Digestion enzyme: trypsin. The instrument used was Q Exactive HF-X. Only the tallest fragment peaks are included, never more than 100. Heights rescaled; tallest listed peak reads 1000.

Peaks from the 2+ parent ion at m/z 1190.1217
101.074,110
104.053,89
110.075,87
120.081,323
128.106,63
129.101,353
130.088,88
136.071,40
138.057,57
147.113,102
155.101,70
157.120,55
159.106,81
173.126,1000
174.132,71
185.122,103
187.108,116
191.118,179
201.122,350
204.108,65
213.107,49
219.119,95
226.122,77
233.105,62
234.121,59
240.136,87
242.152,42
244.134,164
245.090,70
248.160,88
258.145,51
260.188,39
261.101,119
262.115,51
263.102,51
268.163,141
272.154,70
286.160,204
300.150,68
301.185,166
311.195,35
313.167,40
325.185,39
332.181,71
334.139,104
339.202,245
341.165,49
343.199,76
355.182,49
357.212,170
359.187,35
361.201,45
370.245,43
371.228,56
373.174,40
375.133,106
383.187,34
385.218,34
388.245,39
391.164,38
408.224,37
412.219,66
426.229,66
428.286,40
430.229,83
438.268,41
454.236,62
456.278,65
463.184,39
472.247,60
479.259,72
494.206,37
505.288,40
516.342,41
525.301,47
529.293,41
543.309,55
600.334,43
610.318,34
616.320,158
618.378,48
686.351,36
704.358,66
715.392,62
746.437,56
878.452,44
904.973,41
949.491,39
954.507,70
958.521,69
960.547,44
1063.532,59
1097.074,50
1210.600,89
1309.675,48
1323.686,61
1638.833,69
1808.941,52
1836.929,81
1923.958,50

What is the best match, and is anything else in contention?
ALTAVSPDSTLLFNAYVHFQGK, 99%

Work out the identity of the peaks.
| m/z | ion |
|---|---|
| 147.113 | y1 |
| 479.259 | y4 |
| 616.320 | y5 |
| 715.392 | y6 |
| 878.452 | y7 |
| 949.491 | y8 |
| 1063.532 | y9 |
| 1210.600 | y10 |
| 1323.686 | y11 |
| 1836.929 | y16 |
| 1923.958 | y17 |
| 357.212 | b4 |
| 456.278 | b5 |
| 543.309 | b6 |
| 129.101 | y1-H2O |
| 130.088 | y1-NH3 |
| 187.108 | y2-NH3 |
| 268.163 | b3-H2O |
| 339.202 | b4-H2O |
| 438.268 | b5-H2O |
| 525.301 | b6-H2O |
| 428.286 | a5 |
| 240.136 | internal AVS-H2O |
| 258.145 | internal AVS |
| 120.081 | F immonium |